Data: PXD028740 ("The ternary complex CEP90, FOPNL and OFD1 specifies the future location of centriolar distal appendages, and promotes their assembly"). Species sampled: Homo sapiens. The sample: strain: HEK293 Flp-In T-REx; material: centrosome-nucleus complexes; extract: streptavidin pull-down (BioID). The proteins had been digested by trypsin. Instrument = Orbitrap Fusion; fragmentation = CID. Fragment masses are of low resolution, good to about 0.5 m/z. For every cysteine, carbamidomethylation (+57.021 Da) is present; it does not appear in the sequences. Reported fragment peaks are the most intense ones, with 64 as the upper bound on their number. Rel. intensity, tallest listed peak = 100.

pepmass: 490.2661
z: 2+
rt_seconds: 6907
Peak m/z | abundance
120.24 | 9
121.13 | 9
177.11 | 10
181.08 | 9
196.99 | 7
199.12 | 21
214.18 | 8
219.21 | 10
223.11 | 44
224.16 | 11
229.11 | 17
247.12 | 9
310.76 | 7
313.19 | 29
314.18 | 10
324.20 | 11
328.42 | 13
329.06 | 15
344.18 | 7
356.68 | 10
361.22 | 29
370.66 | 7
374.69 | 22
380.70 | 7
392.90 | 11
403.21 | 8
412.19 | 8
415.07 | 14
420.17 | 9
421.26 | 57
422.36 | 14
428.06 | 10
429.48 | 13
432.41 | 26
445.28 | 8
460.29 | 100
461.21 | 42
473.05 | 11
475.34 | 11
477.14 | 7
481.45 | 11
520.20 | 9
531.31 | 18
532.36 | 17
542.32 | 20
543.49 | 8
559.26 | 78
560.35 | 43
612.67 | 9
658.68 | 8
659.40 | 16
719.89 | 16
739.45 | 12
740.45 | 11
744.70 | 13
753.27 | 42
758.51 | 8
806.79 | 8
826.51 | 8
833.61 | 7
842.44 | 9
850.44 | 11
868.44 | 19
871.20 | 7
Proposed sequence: FVNVVPTFG - 0.99
Modifications: none; Cleavages seen: 6 of 8; Protein match: Ubiquitin-like FUBI-ribosomal protein eS30 fusion protein (FAU, P62861); Peptide ends: one end was not made by the enzyme
Matched peaks: 223.11 [y2+] | 324.20 [y3+] | 421.26 [y4+] | 520.20 [y5+] | 247.12 [b2+] | 361.22 [b3+] | 460.29 [b4+] | 559.26 [b5+] | 403.21 [y4-H2O+] | 229.11 [b2-H2O+] | 344.18 [b3-NH3+] | 542.32 [b5-NH3+] | 739.45 [b7-H2O+] | 219.21 [a2+] | 481.45 [parent-H2O++] | 422.36 [y4+ iso1] | 461.21 [b4+ iso1] | 543.49 [b5-NH3+ iso1]